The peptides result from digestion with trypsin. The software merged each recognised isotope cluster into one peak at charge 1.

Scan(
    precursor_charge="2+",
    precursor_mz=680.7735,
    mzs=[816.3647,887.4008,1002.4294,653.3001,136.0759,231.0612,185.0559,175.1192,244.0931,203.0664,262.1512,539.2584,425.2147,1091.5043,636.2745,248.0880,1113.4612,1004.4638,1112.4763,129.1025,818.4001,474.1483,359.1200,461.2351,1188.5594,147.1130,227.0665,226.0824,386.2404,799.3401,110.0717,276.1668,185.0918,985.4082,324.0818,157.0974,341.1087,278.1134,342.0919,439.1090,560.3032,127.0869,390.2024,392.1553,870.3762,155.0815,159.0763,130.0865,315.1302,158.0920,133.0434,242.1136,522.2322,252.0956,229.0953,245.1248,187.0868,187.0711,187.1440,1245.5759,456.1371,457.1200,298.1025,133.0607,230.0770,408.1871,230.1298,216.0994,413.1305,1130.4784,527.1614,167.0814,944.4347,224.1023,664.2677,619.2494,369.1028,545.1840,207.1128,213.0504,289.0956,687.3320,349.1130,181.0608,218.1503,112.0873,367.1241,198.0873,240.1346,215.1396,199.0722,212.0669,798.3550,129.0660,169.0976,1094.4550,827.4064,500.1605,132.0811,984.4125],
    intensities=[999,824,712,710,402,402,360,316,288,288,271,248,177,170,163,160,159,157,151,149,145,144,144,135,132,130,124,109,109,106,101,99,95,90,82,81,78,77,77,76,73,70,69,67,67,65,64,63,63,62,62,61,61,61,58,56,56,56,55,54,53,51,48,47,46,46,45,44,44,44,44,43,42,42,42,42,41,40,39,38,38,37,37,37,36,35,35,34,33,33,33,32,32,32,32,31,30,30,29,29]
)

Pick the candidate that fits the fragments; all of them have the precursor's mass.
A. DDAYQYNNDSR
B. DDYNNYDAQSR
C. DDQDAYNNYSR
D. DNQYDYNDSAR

Choice C, DDQDAYNNYSR.

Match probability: 99%
What each peak is:
112.0873	R-NH3 immonium
136.0759	Y immonium
158.0920	y1-NH3
159.0763	DA-CO internal
175.1192	y1
187.0711	DA internal
203.0664	a2
213.0504	b2-H2O
216.0994	DQ-CO internal
229.0953	NN internal
231.0612	b2
244.0931	DQ internal
245.1248	y2-NH3
262.1512	y2
278.1134	YN internal
315.1302	QDA internal
341.1087	b3-H2O
342.0919	b3-NH3
359.1200	b3
392.1553	YNN internal
408.1871	y3-NH3
425.2147	y3
456.1371	b4-H2O
457.1200	b4-NH3
474.1483	b4
522.2322	y4-NH3
539.2584	y4
545.1840	b5
636.2745	y5-NH3
653.3001	y5
798.3550	y6-H2O
799.3401	y6-NH3
816.3647	y6
870.3762	y7-NH3
887.4008	y7
984.4125	y8-H2O
985.4082	y8-NH3
1002.4294	y8
1112.4763	y9-H2O
1113.4612	y9-NH3
1130.4784	y9